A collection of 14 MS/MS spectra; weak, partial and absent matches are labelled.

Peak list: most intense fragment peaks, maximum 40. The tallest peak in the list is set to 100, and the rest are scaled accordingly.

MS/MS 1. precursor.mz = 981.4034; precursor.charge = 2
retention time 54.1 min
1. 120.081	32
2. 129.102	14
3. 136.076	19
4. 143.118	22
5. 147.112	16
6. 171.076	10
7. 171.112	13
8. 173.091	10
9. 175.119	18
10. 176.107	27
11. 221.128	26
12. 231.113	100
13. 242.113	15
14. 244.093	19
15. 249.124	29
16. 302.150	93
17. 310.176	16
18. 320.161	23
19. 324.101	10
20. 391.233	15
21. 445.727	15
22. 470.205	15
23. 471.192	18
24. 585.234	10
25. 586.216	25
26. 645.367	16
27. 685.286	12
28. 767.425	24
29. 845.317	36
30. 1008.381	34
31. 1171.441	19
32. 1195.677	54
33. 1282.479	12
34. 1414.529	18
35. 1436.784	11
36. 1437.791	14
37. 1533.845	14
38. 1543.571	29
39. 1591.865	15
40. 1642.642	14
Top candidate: FTAVEDQ[Deamidated]YYC[Carbamidomethyl]VDC[Carbamidomethyl]YK
Confidence: 99%
Precursor error: +3.2 ppm
Organism: Homo sapiens
What each peak is: 147.112 [y1], 310.176 [y2], 470.205 [y3], 585.234 [y4], 1414.529 [y10], 1543.571 [y11], 1642.642 [y12], 249.124 [b2], 320.161 [b3], 129.102 [y1-18], 1282.479 [y9-17], 231.113 [b2-18], 302.150 [b3-18], 221.128 [a2], 143.118 [internal AV-28], 171.112 [internal AV], 173.091 [internal TA], 324.101 [internal YC[Carbamidomethyl]], 120.081 [immonium F], 136.076 [immonium Y]

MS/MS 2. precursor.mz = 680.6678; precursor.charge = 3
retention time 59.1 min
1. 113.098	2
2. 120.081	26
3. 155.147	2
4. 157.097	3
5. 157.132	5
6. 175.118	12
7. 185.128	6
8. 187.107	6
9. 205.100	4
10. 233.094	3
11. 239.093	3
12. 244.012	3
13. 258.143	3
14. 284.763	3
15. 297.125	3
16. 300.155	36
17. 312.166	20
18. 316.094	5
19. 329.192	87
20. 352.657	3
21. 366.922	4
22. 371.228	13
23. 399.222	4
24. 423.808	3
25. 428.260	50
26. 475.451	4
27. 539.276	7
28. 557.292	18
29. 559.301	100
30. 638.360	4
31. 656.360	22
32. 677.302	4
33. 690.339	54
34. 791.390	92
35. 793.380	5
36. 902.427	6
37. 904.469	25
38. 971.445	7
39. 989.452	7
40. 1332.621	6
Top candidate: LADVSAVMDSFLTMMVPGR
Confidence: 99%
Precursor error: -3.6 ppm
Organism: Homo sapiens
What each peak is: 175.118 [y1], 329.192 [y3], 428.260 [y4], 559.301 [y5], 690.339 [y6], 791.390 [y7], 904.469 [y8], 185.128 [b2], 300.155 [b3], 399.222 [b4], 557.292 [b6], 656.360 [b7], 902.427 [b9], 989.452 [b10], 312.166 [y3-17], 539.276 [b6-18], 971.445 [b10-18], 157.132 [a2], 371.228 [a4], 187.107 [internal VS], 205.100 [internal TM-28], 233.094 [internal TM], 258.143 [internal VSA], 120.081 [immonium F]

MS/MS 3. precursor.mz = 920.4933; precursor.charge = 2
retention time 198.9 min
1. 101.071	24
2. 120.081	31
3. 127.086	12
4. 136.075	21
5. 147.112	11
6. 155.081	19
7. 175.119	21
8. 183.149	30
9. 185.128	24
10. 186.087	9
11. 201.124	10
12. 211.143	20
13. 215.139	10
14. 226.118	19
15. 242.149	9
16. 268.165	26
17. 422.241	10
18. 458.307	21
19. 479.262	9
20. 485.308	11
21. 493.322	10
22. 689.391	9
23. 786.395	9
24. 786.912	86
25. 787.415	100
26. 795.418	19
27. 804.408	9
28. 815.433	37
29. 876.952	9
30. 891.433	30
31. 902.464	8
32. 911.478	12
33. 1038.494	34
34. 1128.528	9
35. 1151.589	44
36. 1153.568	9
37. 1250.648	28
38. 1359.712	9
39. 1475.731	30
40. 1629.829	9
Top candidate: PLGPPQVLFSC[Carbamidomethyl]ADLGLR
Confidence: 99%
Precursor error: +0.4 ppm
Organism: Homo sapiens
What each peak is: 175.119 [y1], 458.307 [y4], 804.408 [y7], 891.433 [y8], 1038.494 [y9], 1151.589 [y10], 1250.648 [y11], 786.912 [y14^2], 1629.829 [y15], 815.433 [y15^2], 211.143 [b2], 268.165 [b3], 689.391 [b7], 786.395 [y7-18], 183.149 [a2], 911.478 [p-18^2], 127.086 [internal GP-28], 155.081 [internal GP], 226.118 [internal PQ], 422.241 [internal PPQV], 101.071 [immonium Q], 120.081 [immonium F], 787.415 [y14^2 iso1]

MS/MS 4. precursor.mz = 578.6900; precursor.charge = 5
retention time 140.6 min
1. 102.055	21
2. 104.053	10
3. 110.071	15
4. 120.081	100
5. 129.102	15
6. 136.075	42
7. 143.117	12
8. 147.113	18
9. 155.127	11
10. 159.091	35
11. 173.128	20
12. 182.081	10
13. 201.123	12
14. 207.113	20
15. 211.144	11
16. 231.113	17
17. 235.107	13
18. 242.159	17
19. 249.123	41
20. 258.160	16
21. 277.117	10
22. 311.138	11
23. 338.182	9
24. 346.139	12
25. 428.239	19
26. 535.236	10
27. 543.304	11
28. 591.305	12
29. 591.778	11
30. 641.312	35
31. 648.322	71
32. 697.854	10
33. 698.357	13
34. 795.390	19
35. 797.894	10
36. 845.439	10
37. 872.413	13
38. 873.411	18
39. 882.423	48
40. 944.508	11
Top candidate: WVGGQHPC[Carbamidomethyl]FIIAEIGQNHQGDLDVAK
Confidence: 90%
Precursor error: +3.7 ppm
Organism: Homo sapiens
What each peak is: 147.113 [y1], 845.439 [y8], 641.312 [y12^2], 697.854 [y13^2], 797.894 [y15^2], 535.236 [b9^2], 591.778 [b10^2], 648.322 [b11^2], 129.102 [y1-18], 201.123 [y2-17], 258.160 [a2], 102.055 [immonium E], 110.071 [immonium H], 120.081 [immonium F], 159.091 [immonium W], 698.357 [y13^2 iso1]

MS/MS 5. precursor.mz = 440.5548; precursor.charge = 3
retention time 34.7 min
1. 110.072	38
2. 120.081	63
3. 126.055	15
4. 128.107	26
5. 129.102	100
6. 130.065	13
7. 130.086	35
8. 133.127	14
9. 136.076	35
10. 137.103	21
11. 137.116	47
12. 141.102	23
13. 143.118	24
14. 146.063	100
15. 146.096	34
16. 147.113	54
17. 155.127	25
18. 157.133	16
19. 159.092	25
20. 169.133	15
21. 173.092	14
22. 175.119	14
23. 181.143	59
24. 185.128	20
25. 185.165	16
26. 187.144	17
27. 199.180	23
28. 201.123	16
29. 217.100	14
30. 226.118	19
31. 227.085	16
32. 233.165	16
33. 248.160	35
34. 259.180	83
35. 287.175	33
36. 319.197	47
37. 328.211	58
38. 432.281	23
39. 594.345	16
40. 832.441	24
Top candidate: [Acetyl]-MADKDGDLIATK
Confidence: 90%
Precursor error: -1.0 ppm
Organism: Homo sapiens
What each peak is: 147.113 [y1], 248.160 [y2], 319.197 [y3], 432.281 [y4], 832.441 [y8], 129.102 [y1-18], 130.086 [y1-17], 227.085 [b2-18], 146.063 [a1], 217.100 [a2]

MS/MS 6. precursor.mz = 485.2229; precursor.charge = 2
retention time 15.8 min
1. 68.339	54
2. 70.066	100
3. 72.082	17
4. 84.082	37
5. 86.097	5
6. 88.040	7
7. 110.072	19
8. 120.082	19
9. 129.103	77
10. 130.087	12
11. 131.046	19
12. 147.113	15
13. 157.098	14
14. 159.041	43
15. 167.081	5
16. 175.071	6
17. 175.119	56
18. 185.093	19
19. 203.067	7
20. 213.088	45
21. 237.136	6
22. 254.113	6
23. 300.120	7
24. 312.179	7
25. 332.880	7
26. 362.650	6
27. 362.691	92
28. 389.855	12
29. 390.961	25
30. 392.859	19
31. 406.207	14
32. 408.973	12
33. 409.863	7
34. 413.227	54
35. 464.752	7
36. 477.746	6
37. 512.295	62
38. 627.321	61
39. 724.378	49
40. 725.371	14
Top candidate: [Carbamyl]-DSPDVTHR
Confidence: 99%
Precursor error: +0.1 ppm
Organism: Homo sapiens
What each peak is: 175.119 [y1], 312.179 [y2], 413.227 [y3], 512.295 [y4], 627.321 [y5], 724.378 [y6], 362.691 [y6^2], 406.207 [y7^2], 159.041 [b1], 131.046 [a1], 157.098 [internal SP-28], 167.081 [internal SP-18], 185.093 [internal SP], 213.088 [internal PD], 300.120 [internal SPD], 70.066 [immonium P], 72.082 [immonium V], 88.040 [immonium D], 110.072 [immonium H]

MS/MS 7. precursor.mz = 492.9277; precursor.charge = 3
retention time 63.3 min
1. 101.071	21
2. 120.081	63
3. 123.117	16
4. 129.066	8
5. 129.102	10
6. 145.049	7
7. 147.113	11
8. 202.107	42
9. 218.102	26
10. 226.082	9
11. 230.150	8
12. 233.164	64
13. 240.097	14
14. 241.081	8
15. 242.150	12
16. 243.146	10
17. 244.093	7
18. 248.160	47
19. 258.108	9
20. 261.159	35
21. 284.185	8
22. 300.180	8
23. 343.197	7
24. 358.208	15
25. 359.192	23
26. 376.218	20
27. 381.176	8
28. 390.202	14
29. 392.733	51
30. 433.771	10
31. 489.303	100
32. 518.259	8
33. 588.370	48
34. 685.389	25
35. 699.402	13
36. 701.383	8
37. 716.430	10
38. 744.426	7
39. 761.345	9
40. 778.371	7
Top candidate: FLEQQN[Deamidated]QVLQTK
Confidence: 50%
Lower-ranked matches: FLEQQ[Deamidated]NQVLQTK (40%); FLEQ[Deamidated]QNQVLQTK (5%)
The doubt is over which residue is modified.
What each peak is (best match): 147.113 [y1], 248.160 [y2], 376.218 [y3], 489.303 [y4], 588.370 [y5], 716.430 [y6], 261.159 [b2], 390.202 [b3], 518.259 [b4], 761.345 [b6], 129.102 [y1-18], 230.150 [y2-18], 358.208 [y3-18], 359.192 [y3-17], 699.402 [y6-17], 243.146 [b2-18], 233.164 [a2], 240.097 [internal EQ-18], 242.150 [internal LQ], 244.093 [internal QN[Deamidated]], 258.108 [internal EQ], 343.197 [internal LQT], 101.071 [immonium Q], 120.081 [immonium F]

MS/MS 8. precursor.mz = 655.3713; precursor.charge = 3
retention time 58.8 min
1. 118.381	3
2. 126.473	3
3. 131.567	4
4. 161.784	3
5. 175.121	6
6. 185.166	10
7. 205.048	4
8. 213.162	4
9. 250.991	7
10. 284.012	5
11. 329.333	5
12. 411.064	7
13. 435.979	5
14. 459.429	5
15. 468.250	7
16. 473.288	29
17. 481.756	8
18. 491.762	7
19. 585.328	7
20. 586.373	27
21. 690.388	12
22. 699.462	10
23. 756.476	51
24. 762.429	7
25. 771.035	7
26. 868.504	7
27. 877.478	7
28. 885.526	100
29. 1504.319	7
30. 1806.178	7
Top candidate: VLKDQ[Deamidated]PPNSVEGLLNALR
Confidence: 90%
Precursor error: +9.3 ppm
Organism: Homo sapiens
What each peak is: 175.121 [y1], 473.288 [y4], 586.373 [y5], 699.462 [y6], 756.476 [y7], 885.526 [y8], 690.388 [y13^2], 213.162 [b2], 585.328 [b5], 868.504 [y8-17], 481.756 [b9-18^2], 185.166 [a2]

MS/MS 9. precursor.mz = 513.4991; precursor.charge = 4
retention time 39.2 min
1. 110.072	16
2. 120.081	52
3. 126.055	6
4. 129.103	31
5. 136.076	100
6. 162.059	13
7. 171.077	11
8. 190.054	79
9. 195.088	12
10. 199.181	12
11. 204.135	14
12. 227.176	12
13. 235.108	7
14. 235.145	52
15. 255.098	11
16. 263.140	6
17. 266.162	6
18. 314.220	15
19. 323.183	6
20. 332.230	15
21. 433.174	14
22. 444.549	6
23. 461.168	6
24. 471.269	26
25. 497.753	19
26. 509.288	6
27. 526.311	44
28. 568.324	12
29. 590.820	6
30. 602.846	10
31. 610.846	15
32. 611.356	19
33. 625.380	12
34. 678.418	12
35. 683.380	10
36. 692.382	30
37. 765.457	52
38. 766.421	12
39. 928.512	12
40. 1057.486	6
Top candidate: [Acetyl]-M[Oxidation]ESDFYLRYYVGHKGK
Confidence: 99%
Precursor error: +2.7 ppm
Organism: Homo sapiens
What each peak is: 204.135 [y2], 332.230 [y3], 526.311 [y5], 625.380 [y6], 610.846 [y10^2], 692.382 [y11^2], 190.054 [b1], 129.103 [y1-18], 314.220 [y3-18], 509.288 [y5-17], 255.098 [b2-64], 162.059 [a1], 195.088 [internal GH], 235.145 [internal YV-28], 263.140 [internal YV], 266.162 [internal HK], 323.183 [internal GHK], 110.072 [immonium H], 120.081 [immonium F], 136.076 [immonium Y]

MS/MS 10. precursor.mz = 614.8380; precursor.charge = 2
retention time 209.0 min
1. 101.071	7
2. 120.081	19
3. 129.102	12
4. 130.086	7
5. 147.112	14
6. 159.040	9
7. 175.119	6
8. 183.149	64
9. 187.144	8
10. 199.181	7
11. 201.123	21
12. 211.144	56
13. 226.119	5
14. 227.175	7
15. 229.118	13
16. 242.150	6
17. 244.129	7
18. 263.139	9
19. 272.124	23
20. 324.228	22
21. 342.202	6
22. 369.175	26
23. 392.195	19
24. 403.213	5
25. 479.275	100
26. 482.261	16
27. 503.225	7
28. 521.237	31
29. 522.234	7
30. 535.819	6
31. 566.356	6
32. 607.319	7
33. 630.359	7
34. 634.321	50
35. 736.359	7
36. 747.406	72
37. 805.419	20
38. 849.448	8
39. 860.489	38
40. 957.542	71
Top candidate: [Carbamyl]-DLPLLIENMK
Confidence: 99%
Precursor error: +6.6 ppm
Organism: Homo sapiens
What each peak is: 147.112 [y1], 392.195 [y3], 521.237 [y4], 634.321 [y5], 747.406 [y6], 860.489 [y7], 957.542 [y8], 479.275 [y8^2], 535.819 [y9^2], 159.040 [b1], 272.124 [b2], 369.175 [b3], 482.261 [b4], 129.102 [y1-18], 130.086 [y1-17], 503.225 [y4-18], 244.129 [a2], 183.149 [internal LP-28], 199.181 [internal LL-28], 211.144 [internal LP], 227.175 [internal LL], 324.228 [internal LPL], 566.356 [internal PLLIE]

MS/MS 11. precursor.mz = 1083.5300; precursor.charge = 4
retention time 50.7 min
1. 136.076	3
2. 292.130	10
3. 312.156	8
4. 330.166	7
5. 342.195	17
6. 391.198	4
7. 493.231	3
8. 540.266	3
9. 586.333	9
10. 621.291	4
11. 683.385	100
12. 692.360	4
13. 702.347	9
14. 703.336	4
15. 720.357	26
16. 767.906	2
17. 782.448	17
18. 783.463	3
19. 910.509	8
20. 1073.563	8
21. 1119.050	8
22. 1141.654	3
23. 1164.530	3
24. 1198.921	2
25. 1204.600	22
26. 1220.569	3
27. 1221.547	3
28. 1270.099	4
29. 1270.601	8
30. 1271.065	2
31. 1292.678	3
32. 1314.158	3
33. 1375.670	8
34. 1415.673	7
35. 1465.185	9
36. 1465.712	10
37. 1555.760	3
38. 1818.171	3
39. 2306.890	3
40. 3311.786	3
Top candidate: DTIYQVPPSYQNQGIYQVPTGHGTQEQEVYQVPPSVQR
Confidence: 90%
Precursor error: -0.5 ppm
Organism: Homo sapiens
What each peak is: 586.333 [y5], 683.385 [y6], 342.195 [y6^2], 782.448 [y7], 910.509 [y8], 1073.563 [y9], 1119.050 [y20^2], 1314.158 [y23^2], 1204.600 [y32^3], 330.166 [b3], 493.231 [b4], 621.291 [b5], 720.357 [b6], 312.156 [b3-18], 702.347 [b6-18], 703.336 [b6-17], 692.360 [a6], 292.130 [internal YQ], 391.198 [internal YQV], 136.076 [immonium Y]

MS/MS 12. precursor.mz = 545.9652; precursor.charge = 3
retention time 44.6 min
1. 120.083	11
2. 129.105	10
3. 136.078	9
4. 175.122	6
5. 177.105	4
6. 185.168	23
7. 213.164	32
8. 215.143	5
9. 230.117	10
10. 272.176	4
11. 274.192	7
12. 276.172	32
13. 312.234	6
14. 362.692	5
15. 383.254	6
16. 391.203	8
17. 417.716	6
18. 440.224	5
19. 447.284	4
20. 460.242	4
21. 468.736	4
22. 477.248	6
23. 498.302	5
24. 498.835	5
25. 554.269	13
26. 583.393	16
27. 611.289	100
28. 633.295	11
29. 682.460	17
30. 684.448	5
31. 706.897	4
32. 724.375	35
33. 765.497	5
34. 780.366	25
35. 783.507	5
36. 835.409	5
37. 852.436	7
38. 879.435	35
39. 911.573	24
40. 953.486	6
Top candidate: IKELVVTQLGYDTR picked at isotope +1
Confidence: 90%
Organism: Homo sapiens
What each peak is: 175.122 [y1], 276.172 [y2], 391.203 [y3], 554.269 [y4], 611.289 [y5], 724.375 [y6], 362.692 [y6^2], 852.436 [y7], 953.486 [y8], 477.248 [y8^2], 583.393 [b5], 682.460 [b6], 783.507 [b7], 911.573 [b8], 835.409 [y7-17], 417.716 [y7-18^2], 468.736 [y8-17^2], 765.497 [b7-18], 383.254 [b7-18^2], 447.284 [b8-18^2], 185.168 [internal LV-28], 213.164 [internal LV], 230.117 [internal TQ], 312.234 [internal LVV], 136.078 [immonium Y]

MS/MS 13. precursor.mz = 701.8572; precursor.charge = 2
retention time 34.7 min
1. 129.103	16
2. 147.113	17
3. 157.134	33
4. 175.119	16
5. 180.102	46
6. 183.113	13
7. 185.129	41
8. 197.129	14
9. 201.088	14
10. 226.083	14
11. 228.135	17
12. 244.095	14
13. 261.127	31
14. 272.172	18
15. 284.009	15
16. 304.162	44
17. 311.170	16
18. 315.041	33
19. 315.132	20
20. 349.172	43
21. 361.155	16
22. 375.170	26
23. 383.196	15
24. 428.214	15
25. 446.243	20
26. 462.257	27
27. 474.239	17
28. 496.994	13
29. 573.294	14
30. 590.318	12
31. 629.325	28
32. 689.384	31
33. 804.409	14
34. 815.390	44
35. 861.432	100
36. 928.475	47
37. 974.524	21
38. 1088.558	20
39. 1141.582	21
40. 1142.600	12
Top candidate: IAEN[Deamidated]LGDVQISDK
Confidence: 65%
Lower-ranked matches: IAENLGDVQISDK picked at isotope +1 (35%)
The extra dalton could be deamidation or an isotope peak.
Organism: Homo sapiens
What each peak is (best match): 147.113 [y1], 349.172 [y3], 462.257 [y4], 590.318 [y5], 689.384 [y6], 804.409 [y7], 861.432 [y8], 974.524 [y9], 185.129 [b2], 1141.582 [b11], 129.103 [y1-18], 573.294 [y5-17], 157.134 [a2]

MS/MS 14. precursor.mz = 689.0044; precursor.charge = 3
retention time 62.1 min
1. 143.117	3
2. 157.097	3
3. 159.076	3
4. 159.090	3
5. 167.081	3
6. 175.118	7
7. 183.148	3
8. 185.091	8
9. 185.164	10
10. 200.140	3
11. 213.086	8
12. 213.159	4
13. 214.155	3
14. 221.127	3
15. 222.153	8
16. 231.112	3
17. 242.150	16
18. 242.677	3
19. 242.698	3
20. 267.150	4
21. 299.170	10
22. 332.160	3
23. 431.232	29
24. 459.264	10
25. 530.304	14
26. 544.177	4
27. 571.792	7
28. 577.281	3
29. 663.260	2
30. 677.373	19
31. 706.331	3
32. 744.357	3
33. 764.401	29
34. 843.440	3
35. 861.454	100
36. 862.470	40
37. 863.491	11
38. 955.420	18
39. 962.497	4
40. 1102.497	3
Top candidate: LQGINC[Carbamidomethyl]GPDFTPSFANLGR picked at isotope +1
Confidence: 90%
Organism: Homo sapiens
What each peak is: 175.118 [y1], 459.264 [y4], 530.304 [y5], 677.373 [y6], 764.401 [y7], 861.454 [y8], 431.232 [y8^2], 962.497 [y9], 242.150 [b2], 299.170 [b3], 955.420 [b9], 1102.497 [b10], 843.440 [y8-18], 214.155 [a2], 157.097 [internal PS-28], 167.081 [internal PS-18], 185.091 [internal PS], 213.086 [internal PD], 332.160 [internal PSF]

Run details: Organism of origin: Homo sapiens. Digestion protease: trypsin. Fragmentation = HCD.